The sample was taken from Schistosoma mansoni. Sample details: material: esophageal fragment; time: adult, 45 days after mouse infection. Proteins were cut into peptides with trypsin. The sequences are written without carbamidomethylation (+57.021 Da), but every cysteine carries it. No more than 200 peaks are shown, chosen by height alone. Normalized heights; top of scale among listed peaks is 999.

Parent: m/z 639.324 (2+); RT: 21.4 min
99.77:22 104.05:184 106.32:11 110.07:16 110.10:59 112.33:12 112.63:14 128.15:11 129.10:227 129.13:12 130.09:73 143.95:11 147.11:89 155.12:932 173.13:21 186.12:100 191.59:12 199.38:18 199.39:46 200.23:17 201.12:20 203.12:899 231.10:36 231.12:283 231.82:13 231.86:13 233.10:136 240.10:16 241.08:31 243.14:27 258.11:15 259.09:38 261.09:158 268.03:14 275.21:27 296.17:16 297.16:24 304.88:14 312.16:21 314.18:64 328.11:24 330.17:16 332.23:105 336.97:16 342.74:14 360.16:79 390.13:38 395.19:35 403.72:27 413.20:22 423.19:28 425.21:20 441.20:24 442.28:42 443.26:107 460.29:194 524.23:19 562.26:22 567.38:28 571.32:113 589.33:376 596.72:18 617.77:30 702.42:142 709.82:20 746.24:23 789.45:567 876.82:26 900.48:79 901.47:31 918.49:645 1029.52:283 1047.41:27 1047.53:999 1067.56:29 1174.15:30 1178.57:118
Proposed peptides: {"VMEESIEQGKK": "99%"}
PTMs: none; Calculated monoisotopic mass: 1276.6333 Da; Share of listed intensity explained: 78%; Organism: Schistosoma mansoni; Residues whose order the peaks leave open: none
Marked peaks:
  147.11 y1
  275.21 y2
  332.23 y3
  460.29 y4
  589.33 y5
  702.42 y6
  789.45 y7
  918.49 y8
  1047.53 y9
  1178.57 y10
  231.12 b2
  360.16 b3
  129.10 y1-H2O
  130.09 y1-NH3
  442.28 y4-H2O
  443.26 y4-NH3
  571.32 y5-H2O
  900.48 y8-H2O
  1029.52 y9-H2O
  203.12 a2
  173.13 SI-CO internal
  186.12 GK internal
  201.12 SI internal
  231.10 EE-CO internal
  233.10 ME-CO internal
  240.10 EQ-H2O internal
  241.08 EE-H2O internal
  243.14 IE internal
  258.11 EQ internal
  259.09 EE internal
  261.09 ME internal
  314.18 QGK internal
  330.17 ESI internal
  390.13 MEE internal
  104.05 immonium M